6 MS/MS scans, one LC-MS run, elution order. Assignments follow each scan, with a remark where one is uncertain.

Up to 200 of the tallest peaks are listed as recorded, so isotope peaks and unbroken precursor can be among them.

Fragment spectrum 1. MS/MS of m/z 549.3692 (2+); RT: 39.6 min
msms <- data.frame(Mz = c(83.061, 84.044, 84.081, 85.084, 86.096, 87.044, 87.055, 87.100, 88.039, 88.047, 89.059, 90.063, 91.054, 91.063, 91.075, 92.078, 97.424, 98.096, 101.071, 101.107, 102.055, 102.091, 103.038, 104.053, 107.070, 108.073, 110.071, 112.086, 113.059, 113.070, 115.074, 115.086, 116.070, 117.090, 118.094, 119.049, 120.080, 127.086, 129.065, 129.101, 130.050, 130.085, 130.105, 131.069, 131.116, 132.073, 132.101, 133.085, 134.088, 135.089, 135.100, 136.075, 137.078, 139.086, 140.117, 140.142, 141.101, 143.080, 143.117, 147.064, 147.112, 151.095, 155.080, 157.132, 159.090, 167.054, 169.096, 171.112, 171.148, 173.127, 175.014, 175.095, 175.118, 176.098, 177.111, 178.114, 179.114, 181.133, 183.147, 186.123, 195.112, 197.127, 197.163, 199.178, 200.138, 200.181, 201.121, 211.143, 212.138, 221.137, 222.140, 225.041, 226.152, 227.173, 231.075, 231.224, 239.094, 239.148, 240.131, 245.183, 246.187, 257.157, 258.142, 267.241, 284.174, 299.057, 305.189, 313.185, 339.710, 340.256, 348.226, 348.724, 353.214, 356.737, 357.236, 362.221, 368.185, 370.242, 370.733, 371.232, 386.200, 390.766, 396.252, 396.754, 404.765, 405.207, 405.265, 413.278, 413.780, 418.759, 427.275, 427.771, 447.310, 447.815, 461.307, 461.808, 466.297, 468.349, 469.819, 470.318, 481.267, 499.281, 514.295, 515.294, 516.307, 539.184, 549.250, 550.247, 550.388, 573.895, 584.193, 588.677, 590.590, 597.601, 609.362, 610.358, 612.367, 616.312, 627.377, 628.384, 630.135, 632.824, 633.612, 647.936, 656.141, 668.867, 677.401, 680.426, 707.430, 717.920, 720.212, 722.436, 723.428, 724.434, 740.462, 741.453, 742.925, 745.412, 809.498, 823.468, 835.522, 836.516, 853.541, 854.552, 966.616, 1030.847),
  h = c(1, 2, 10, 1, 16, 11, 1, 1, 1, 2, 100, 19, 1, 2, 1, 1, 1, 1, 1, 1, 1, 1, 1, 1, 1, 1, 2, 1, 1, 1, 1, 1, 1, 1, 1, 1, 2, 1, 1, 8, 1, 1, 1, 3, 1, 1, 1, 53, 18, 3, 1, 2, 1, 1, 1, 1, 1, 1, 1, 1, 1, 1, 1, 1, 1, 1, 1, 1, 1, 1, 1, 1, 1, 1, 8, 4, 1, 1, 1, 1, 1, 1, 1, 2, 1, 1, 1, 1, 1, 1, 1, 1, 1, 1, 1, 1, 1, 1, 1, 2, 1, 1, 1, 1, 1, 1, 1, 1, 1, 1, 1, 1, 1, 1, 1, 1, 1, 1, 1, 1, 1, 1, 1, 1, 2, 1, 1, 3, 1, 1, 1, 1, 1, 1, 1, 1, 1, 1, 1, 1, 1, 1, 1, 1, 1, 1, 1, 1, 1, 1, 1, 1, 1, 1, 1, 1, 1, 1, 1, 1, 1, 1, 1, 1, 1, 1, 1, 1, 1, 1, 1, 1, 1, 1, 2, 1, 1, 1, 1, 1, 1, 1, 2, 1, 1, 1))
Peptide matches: {"KEQKLLILL": "80%", "something else": "20%"}
Ion assignments:
ion	m/z
imm(E-H2O)	84.044
imm(K-NH3)	84.081
imm(K-NH3) isotope	85.084
imm(L/I)	86.096
imm(L/I) isotope	87.100
imm(Q)	101.071
a1	101.107
imm(E)	102.055
y1	132.101
y2-H2O	227.173
b2-H2O	240.131
y2	245.183
y2 isotope	246.187
b2	258.142
b5-H2O 2+	305.189
b6-NH3 2+	362.221
b6 2+	370.733
b6 2+ isotope	371.232
b3	386.200
b7-NH3 2+	418.759
b7 2+	427.275
b4	514.295
b4 isotope	515.294
b5-H2O	609.362
b5	627.377
b5 isotope	628.384
b6-NH3	723.428
b6-NH3 isotope	724.434
b6	740.462
b7-NH3	836.516
b7	853.541
b7 isotope	854.552
b8	966.616

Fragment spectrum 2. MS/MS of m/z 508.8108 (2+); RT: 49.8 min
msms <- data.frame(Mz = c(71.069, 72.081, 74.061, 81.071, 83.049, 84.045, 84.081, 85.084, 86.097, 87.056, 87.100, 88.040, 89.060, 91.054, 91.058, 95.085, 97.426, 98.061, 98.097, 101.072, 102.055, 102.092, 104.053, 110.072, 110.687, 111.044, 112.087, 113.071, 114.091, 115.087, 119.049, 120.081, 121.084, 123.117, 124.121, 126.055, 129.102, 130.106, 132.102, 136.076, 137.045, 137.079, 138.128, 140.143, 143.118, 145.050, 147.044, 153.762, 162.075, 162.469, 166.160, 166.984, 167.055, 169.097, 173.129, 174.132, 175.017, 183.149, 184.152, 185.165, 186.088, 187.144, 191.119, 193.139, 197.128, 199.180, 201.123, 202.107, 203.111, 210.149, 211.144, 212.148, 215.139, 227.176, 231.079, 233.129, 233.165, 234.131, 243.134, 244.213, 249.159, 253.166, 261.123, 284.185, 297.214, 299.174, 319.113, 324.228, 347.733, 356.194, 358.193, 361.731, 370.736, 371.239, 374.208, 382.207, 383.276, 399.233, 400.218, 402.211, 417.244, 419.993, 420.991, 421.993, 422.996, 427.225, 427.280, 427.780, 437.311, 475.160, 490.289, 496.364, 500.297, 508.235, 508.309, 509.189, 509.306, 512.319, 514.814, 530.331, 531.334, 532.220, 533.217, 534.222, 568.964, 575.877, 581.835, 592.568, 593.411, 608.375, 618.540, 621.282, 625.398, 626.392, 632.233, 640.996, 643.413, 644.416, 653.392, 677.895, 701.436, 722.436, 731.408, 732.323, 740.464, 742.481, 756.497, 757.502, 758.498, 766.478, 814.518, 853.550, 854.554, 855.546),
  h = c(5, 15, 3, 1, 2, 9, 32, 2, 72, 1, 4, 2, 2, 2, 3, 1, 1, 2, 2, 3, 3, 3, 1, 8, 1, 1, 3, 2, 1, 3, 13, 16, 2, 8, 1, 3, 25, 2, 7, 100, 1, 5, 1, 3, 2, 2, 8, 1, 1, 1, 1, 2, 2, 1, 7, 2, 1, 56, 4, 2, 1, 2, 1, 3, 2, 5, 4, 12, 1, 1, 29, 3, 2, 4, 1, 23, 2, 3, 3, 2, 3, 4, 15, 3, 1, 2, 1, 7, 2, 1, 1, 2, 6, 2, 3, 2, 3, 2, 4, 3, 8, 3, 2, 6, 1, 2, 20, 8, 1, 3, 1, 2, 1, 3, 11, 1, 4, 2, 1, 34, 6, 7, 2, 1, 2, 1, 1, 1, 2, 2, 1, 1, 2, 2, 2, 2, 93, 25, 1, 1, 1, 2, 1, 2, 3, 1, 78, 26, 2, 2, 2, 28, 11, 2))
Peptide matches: {"YPLLLREL": "50%", "YPLLLREI": "50%"}
Ion assignments (first sequence):
ion	m/z
imm(E-H2O)	84.045
imm(L/I)	86.097
imm(L/I) isotope	87.100
imm(E)	102.055
imm(R-NH3)	112.087
y1-H2O	114.091
y1	132.102
imm(Y)	136.076
imm(Y) isotope	137.079
internal-PL-CO	183.149
internal-PL-CO isotope	184.152
internal-LL-CO	199.180
internal-PL	211.144
internal-PL isotope	212.148
internal-LL	227.176
a2	233.129
a2 isotope	234.131
y2-H2O	243.134
b2	261.123
internal-PLL	324.228
b3-H2O	356.194
b3	374.208
internal-LLR	383.276
y3-H2O	399.233
y3-NH3	400.218
y3	417.244
y7 2+	427.280
y7 2+ isotope	427.780
internal-PLLL	437.311
internal-LLLR	496.364
prec-NH3 2+	500.297
y4-H2O	512.319
y4	530.331
y4 isotope	531.334
internal-PLLLR	593.411
y5-H2O	625.398
y5-NH3	626.392
y5	643.413
y5 isotope	644.416
y6	756.497
y6 isotope	757.502
y7	853.550
y7 isotope	854.554

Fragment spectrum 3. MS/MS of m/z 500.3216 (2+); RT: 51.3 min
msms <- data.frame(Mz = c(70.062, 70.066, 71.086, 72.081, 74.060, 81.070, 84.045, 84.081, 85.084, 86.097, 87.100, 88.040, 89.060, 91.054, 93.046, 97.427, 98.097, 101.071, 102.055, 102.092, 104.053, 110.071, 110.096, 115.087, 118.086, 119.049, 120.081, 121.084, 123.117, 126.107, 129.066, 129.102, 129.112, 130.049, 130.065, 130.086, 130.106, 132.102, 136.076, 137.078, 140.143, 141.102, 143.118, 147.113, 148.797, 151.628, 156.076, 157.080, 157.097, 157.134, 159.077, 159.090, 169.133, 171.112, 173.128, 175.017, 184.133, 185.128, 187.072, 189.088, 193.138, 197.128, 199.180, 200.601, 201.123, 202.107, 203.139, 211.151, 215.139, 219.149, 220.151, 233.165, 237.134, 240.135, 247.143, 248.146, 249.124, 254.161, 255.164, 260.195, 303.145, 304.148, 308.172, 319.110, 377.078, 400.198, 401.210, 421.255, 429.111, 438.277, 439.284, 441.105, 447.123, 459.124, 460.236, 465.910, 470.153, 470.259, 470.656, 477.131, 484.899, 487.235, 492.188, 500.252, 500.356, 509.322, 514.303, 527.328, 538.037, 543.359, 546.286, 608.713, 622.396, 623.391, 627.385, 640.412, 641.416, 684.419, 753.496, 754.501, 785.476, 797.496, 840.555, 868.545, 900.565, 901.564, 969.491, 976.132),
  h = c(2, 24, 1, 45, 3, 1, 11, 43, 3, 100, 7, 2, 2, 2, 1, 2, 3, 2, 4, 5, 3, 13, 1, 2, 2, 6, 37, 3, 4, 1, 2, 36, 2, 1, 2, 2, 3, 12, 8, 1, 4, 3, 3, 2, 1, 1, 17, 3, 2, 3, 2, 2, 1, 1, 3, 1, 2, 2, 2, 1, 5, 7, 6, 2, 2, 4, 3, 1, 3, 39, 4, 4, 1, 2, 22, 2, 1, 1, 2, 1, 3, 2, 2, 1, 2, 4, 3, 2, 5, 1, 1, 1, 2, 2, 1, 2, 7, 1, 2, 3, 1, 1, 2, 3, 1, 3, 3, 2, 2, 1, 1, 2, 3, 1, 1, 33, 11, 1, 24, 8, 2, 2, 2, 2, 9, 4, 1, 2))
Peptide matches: {"VFLPRALAL": "99%"}
Modifications: none; Monoisotopic mass: 998.6277 Da; Share of listed intensity explained: 54%; Taxon: Homo sapiens; Residues the ladder does not order: R5-A6
Ion assignments:
ion	m/z
imm(P)	70.066
imm(V)	72.081
imm(L/I)	86.097
imm(L/I) isotope	87.100
imm(F)	120.081
imm(F) isotope	121.084
imm(R)	129.112
y1	132.102
y2-H2O	185.128
y2	203.139
a2	219.149
a2 isotope	220.151
b2	247.143
b2 isotope	248.146
internal-PR	254.161
internal-PRALA	509.322
y5	543.359
y6-NH3	623.391
y6	640.412
y6 isotope	641.416
b6	684.419
y7	753.496
y7 isotope	754.501
b7	797.496
b8	868.545
y8	900.565
y8 isotope	901.564

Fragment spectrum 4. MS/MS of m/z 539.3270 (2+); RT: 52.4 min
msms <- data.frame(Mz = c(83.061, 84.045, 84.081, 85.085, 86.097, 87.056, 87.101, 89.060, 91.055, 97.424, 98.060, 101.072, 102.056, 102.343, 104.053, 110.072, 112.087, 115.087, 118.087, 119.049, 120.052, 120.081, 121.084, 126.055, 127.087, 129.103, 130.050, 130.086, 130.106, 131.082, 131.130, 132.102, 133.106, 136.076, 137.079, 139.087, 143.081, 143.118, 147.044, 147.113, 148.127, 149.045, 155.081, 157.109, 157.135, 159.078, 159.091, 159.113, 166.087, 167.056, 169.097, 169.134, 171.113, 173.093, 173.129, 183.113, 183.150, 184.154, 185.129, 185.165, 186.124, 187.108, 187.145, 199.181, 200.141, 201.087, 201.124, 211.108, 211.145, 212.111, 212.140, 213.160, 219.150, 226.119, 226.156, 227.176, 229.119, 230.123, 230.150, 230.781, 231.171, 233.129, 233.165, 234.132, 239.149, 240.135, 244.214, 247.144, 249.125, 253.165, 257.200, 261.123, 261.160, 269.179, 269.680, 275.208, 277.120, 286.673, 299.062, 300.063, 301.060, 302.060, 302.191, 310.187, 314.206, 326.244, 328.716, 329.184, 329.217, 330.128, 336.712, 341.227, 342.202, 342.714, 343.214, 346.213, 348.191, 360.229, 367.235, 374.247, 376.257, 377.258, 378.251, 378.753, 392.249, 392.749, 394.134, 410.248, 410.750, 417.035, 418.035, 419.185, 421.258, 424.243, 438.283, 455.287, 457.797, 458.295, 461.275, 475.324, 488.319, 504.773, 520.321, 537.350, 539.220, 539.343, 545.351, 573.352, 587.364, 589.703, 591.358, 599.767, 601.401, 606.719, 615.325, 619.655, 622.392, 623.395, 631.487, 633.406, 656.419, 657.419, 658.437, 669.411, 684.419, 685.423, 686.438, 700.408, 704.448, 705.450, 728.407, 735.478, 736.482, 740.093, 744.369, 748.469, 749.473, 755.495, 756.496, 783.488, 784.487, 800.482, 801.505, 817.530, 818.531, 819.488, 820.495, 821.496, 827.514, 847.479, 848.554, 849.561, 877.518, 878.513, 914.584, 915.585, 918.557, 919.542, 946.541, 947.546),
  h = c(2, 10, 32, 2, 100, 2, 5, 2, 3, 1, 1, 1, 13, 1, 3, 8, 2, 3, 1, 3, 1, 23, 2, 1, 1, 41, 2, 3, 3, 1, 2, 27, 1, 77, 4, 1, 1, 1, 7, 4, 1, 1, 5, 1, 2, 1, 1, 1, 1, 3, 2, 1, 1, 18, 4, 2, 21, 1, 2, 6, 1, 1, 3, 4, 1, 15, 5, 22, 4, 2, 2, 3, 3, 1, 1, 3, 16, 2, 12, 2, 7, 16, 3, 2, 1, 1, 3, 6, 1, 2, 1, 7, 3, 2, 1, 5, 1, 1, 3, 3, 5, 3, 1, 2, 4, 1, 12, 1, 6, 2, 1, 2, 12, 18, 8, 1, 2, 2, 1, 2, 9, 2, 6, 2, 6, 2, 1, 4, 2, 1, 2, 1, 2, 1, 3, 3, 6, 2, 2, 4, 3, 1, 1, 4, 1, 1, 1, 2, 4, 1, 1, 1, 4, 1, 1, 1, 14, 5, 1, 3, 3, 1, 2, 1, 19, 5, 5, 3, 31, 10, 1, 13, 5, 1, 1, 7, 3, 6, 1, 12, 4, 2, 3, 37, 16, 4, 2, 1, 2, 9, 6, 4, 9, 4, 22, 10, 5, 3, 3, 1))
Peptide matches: {"YPIARVFVI": "99%"}
Modifications: none; Monoisotopic mass: 1076.6383 Da; Share of listed intensity explained: 47%; Taxon: Homo sapiens; Residues the ladder does not order: R5-V6
Ion assignments:
ion	m/z
imm(L/I)	86.097
imm(L/I) isotope	87.101
imm(R-NH3)	112.087
imm(F)	120.081
imm(F) isotope	121.084
y1	132.102
y1 isotope	133.106
imm(Y)	136.076
imm(Y) isotope	137.079
internal-IA-CO	157.135
internal-PI-CO	183.150
internal-PI-CO isotope	184.154
internal-IA	185.129
internal-PI	211.145
y2-H2O	213.160
internal-VF-CO	219.150
y2	231.171
a2	233.129
a2 isotope	234.132
internal-VF	247.144
b2	261.123
internal-IAR	341.227
b6-NH3 2+	342.202
a3	346.213
y3-H2O	360.229
b7 2+	424.243
internal-PIAR	438.283
y8 2+	457.797
y8 2+ isotope	458.295
internal-PIARV	537.350
y5	633.406
internal-PIARVF	684.419
internal-PIARVF isotope	685.423
b6	700.408
y6	704.448
y6 isotope	705.450
y7	817.530
y7 isotope	818.531
a7	819.488
a7 isotope	820.495
a7 2nd isotope	821.496
b7	847.479
y8	914.584
y8 isotope	915.585
a8	918.557
b8	946.541
b8 isotope	947.546

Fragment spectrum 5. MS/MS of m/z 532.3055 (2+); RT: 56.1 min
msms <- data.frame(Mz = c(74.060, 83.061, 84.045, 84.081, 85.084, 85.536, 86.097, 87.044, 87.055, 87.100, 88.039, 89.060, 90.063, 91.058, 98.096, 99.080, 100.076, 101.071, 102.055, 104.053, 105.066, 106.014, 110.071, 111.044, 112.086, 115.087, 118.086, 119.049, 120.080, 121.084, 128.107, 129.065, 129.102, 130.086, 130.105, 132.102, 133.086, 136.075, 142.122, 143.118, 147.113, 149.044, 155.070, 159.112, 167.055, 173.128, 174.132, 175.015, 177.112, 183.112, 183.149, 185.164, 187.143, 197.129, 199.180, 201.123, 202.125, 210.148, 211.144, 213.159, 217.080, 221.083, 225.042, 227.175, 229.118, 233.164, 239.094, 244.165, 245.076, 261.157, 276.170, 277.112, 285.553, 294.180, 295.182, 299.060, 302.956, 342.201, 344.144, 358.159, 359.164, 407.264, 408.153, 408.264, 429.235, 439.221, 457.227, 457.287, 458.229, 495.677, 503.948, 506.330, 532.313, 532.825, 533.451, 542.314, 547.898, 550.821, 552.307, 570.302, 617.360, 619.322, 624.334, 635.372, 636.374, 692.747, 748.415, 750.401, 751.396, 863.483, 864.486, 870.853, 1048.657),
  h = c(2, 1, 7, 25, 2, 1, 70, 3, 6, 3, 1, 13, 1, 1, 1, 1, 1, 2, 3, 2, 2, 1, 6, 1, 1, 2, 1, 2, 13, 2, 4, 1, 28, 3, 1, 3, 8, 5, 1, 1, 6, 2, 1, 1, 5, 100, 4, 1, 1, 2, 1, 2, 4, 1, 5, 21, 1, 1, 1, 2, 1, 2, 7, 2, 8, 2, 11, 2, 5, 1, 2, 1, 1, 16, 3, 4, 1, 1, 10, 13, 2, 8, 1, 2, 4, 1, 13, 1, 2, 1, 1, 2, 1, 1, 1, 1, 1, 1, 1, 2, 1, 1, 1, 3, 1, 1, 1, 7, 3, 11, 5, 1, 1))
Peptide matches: {"SILDEVIFK": "99%"}
Modifications: none; Monoisotopic mass: 1062.5961 Da; Share of listed intensity explained: 75%; Taxon: Homo sapiens; Residues the ladder does not order: S1-I2
Ion assignments:
ion	m/z
imm(E-H2O)	84.045
imm(K-NH3)	84.081
imm(K-NH3) isotope	85.084
imm(L/I)	86.097
imm(L/I) isotope	87.100
imm(D)	88.039
imm(E)	102.055
imm(F)	120.080
imm(F) isotope	121.084
y1-H2O	129.102
y1-NH3	130.086
y1-H2O isotope	130.105
y1	147.113
a2	173.128
a2 isotope	174.132
b2-H2O	183.112
internal-VI-CO	185.164
internal-IL-CO	199.180
b2	201.123
b2 isotope	202.125
internal-VI	213.159
internal-DE-CO	217.080
internal-IL	227.175
internal-LD	229.118
internal-IF-CO	233.164
internal-DE	245.076
internal-IF	261.157
y2-H2O	276.170
y2	294.180
y2 isotope	295.182
internal-ILD	342.201
internal-DEV	344.144
internal-LDE	358.159
internal-LDE isotope	359.164
y3	407.264
y3 isotope	408.264
b4	429.235
internal-LDEV	457.227
internal-LDEV isotope	458.229
y4	506.330
y5-H2O	617.360
y5	635.372
y5 isotope	636.374
y6	750.401
y7	863.483
y7 isotope	864.486

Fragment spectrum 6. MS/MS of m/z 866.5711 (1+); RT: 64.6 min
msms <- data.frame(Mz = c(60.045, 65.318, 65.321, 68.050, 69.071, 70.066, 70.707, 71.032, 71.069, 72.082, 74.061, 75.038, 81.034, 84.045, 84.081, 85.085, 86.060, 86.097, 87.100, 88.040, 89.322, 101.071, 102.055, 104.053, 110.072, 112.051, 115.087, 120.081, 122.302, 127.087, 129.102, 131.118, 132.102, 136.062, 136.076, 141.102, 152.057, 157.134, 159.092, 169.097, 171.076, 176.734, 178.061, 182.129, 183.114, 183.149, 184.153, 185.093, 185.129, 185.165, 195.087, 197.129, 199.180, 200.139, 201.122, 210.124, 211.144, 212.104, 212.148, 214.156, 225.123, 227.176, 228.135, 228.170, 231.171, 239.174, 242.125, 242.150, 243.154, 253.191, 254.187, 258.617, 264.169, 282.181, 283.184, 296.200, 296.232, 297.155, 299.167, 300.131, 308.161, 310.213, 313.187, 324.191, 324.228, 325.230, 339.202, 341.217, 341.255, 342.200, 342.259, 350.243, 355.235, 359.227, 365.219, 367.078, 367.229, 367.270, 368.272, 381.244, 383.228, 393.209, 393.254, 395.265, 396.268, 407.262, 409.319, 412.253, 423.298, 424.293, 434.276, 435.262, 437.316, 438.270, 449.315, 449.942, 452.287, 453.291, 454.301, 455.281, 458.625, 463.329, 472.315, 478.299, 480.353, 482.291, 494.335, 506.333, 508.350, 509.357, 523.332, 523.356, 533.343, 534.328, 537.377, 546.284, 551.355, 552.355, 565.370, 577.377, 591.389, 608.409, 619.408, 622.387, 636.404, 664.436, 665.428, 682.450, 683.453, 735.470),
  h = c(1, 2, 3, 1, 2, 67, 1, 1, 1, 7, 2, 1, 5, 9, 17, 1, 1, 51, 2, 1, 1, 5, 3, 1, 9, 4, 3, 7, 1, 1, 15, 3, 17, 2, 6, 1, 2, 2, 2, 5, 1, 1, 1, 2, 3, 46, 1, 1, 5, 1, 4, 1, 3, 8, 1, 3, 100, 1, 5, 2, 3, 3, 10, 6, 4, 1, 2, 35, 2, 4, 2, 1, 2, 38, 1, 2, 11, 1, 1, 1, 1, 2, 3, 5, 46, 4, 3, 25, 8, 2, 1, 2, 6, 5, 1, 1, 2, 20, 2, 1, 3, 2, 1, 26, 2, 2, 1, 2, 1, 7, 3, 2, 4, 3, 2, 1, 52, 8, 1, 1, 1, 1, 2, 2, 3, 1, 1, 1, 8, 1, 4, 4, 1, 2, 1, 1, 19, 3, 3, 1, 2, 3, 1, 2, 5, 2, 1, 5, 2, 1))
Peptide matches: {"LAPLIQVI": "95%"}
Modifications: none; Monoisotopic mass: 865.5637 Da; Share of listed intensity explained: 49%; Residues the ladder does not order: L1-A2
Ion assignments:
ion	m/z
imm(P)	70.066
imm(P) isotope	71.069
imm(V)	72.082
imm(Q-NH3)	84.045
imm(L/I)	86.097
imm(L/I) isotope	87.100
imm(Q)	101.071
y1	132.102
a2	157.134
b2	185.129
y2	231.171
a3	254.187
b3	282.181
b3 isotope	283.184
internal-PLI	324.228
internal-PLI isotope	325.230
y3-H2O	341.217
internal-LIQ	355.235
y3	359.227
a4	367.270
a4 isotope	368.272
b4	395.265
b4 isotope	396.268
internal-PLIQ	452.287
internal-PLIQ isotope	453.291
y4-H2O	454.301
y4	472.315
a5	480.353
b5	508.350
b5 isotope	509.357
internal-PLIQV	551.355
internal-PLIQV isotope	552.355
a6	608.409
b6	636.404
y6-NH3	665.428
y6	682.450
y6 isotope	683.453
b7	735.470

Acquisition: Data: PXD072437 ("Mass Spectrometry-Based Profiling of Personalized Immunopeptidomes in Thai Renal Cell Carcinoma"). In terms of species, the sample is from Homo sapiens. Immunopeptidomes of renal cell carcinoma tumours from 13 patients were profiled to find tumour-specific HLA class I ligands and neoantigens. Patient exome sequencing gave personalised protein databases. Peptides were identified by database search and de novo sequencing, and each tumour's peptides were fractionated and run as a fraction series. Tissue pulverised and lysed; HLA class I complexes immunopurified with W6/32 antibody on Protein G; peptides eluted in 10% acetic acid; offline RP-HPLC into 11 pooled fractions; nano LC-MS/MS on Q Exactive, label-free. Sample conditions: material: kidney tumour tissue; clinical group: renal cell carcinoma; extract: HLA class I immunopeptides (W6/32 immunoprecipitation); fraction: 8. Digestion: none; peptides measured without protease treatment. MS instrument: Q Exactive HF.